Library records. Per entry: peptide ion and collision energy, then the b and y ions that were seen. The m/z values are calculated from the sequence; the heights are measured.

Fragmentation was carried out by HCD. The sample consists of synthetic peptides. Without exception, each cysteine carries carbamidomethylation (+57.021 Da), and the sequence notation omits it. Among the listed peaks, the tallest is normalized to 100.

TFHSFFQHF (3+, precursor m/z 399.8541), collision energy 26
166.086 50 y(1)
237.111 3 b(4)^2
249.123 2 b(2)
289.640 14 y(4)^2
303.145 67 y(2)
310.645 4 b(5)^2
363.174 3 y(5)^2
386.182 16 b(3)
431.204 25 y(3)
473.214 14 b(4)
475.219 55 y(7)^2
548.754 100 y(8)^2
578.272 53 y(4)
620.283 9 b(5)
725.341 15 y(5)
767.351 4 b(6)
812.373 58 y(6)
895.410 6 b(7)

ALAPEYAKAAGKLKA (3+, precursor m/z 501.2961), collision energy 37
185.128 100 b(2)
218.150 37 y(2)
256.166 15 b(3)
329.716 2 y(7)^2
331.234 9 y(3)
393.763 3 y(8)^2
429.282 3 y(9)^2
459.329 3 y(4)
510.814 12 y(10)^2
516.350 10 y(5)
575.335 8 y(11)^2
587.388 14 y(6)
623.861 42 y(12)^2
658.425 18 y(7)
659.380 16 y(13)^2
786.520 14 y(8)
857.557 13 y(9)
1020.620 12 y(10)
1149.663 6 y(11)

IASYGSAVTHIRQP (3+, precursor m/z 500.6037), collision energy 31
116.071 52 y(1)
185.128 71 b(2)
272.160 14 b(3)
325.690 10 y(5)^2
376.214 13 y(6)^2
400.230 36 y(3)
425.748 7 y(7)^2
461.267 14 y(8)^2
504.783 21 y(9)^2
513.314 37 y(4)
533.294 75 y(10)^2
614.825 44 y(11)^2
650.373 50 y(5)
658.341 100 y(12)^2
693.860 67 y(13)^2
751.421 82 y(6)
850.489 34 y(7)
921.526 15 y(8)
1008.559 16 y(9)
1065.580 36 y(10)

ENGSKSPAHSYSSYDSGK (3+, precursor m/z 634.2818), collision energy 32
147.113 55 y(1)
204.134 40 y(2)
291.166 91 y(3)
406.193 23 y(4)
454.715 17 b(9)^2
498.231 22 b(10)^2
565.741 40 y(10)^2
603.273 14 b(6)
649.786 28 y(12)^2
656.289 40 y(6)
693.302 57 y(13)^2
743.321 52 y(7)
771.363 25 b(8)
800.866 22 y(15)^2
829.376 44 y(16)^2
906.384 70 y(8)
993.416 100 y(9)

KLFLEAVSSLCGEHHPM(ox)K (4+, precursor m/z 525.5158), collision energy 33
147.113 21 y(1)
242.186 5 b(2)
294.148 6 y(2)
316.194 3 b(5)^2
375.504 4 y(9)^3
389.255 10 b(3)
391.201 45 y(3)
426.195 8 y(7)^2
433.525 3 y(11)^3
502.339 19 b(4)
506.210 31 y(8)^2
528.260 9 y(4)
544.821 4 b(10)^2
562.752 32 y(9)^2
606.268 32 y(10)^2
631.381 40 b(5)
649.784 96 y(11)^2
665.319 10 y(5)
699.319 14 y(12)^2
702.419 100 b(6)
734.837 8 y(13)^2
851.383 15 y(7)
1011.414 12 y(8)

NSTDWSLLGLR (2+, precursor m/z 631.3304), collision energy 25
175.119 14 y(1)
202.082 66 b(2)
288.203 9 y(2)
303.130 9 b(3)
345.224 70 y(3)
418.157 29 b(4)
422.756 7 y(7)^2
458.309 43 y(4)
480.269 2 y(8)^2
530.793 8 y(9)^2
571.393 32 y(5)
574.309 8 y(10)^2
604.236 11 b(5)
658.425 100 y(6)
691.268 5 b(6)
804.352 4 b(7)
844.504 80 y(7)
917.436 5 b(8)
959.531 95 y(8)
974.458 2 b(9)
1060.579 87 y(9)
1087.542 1 b(10)
1147.611 6 y(10)

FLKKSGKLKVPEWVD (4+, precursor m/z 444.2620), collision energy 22
134.045 69 y(1)
233.113 4 y(2)
261.160 1 b(2)
377.253 1 b(10)^3
395.253 1 b(7)^2
451.795 1 b(8)^2
452.618 9 b(12)^3
514.645 92 b(13)^3
517.350 1 b(4)
542.991 1 y(14)^3
547.668 100 b(14)^3
565.376 3 b(10)^2
613.903 1 b(11)^2
678.424 10 b(12)^2
771.464 42 b(13)^2

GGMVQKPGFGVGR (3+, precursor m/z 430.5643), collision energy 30
115.050 4 b(2)
175.119 3 y(1)
232.140 3 y(2)
246.091 11 b(3)
331.209 1 y(3)
345.190 10 y(7)^2
388.230 11 y(4)
409.238 15 y(8)^2
473.267 5 y(9)^2
522.801 10 y(10)^2
535.299 4 y(5)
588.321 2 y(11)^2
592.320 9 y(6)
689.373 100 y(7)
817.468 12 y(8)
945.526 2 y(9)

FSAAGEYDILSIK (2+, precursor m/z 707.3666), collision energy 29
147.113 13 y(1)
235.108 32 b(2)
260.197 8 y(2)
306.145 27 b(3)
347.229 31 y(3)
377.182 9 b(4)
434.203 2 b(5)
460.313 22 y(4)
554.798 4 y(10)^2
563.246 2 b(6)
573.397 15 y(5)
590.316 2 y(11)^2
688.424 14 y(6)
841.336 2 b(8)
851.487 38 y(7)
954.420 2 b(9)
980.530 14 y(8)
1037.551 100 y(9)
1108.589 55 y(10)
1179.626 47 y(11)
1266.658 20 y(12)

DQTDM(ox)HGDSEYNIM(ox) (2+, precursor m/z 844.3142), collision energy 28
166.053 100 y(1)
244.093 19 b(2)
279.137 75 y(2)
345.140 4 b(3)
393.180 19 y(3)
460.167 3 b(4)
556.244 7 y(4)
566.696 10 b(10)^2
648.228 15 b(11)^2
705.249 38 b(12)^2
744.262 8 b(6)
761.791 26 b(13)^2
801.283 3 b(7)
916.310 12 b(8)
1003.342 7 b(9)
1132.385 32 b(10)
1228.461 2 y(10)
1295.448 28 b(11)
1343.488 2 y(11)
1409.491 48 b(12)
1444.536 2 y(12)
1522.575 22 b(13)

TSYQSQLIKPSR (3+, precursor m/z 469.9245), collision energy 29
175.119 12 y(1)
189.087 28 b(2)
359.204 23 y(3)
464.782 44 y(8)^2
487.299 17 y(4)
528.812 50 y(9)^2
600.383 12 y(5)
610.343 100 y(10)^2
653.859 43 y(11)^2
713.467 6 y(6)
928.557 13 y(8)

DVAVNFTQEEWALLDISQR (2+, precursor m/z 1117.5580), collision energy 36
175.119 43 y(1)
215.103 100 b(2)
286.140 93 b(3)
303.178 10 y(2)
390.210 46 y(3)
503.294 92 y(4)
618.321 41 y(5)
731.405 27 y(6)
844.489 27 y(7)
915.526 44 y(8)
1101.605 35 y(9)
1230.648 16 y(10)
1359.690 30 y(11)
1487.749 10 y(12)
1588.797 28 y(13)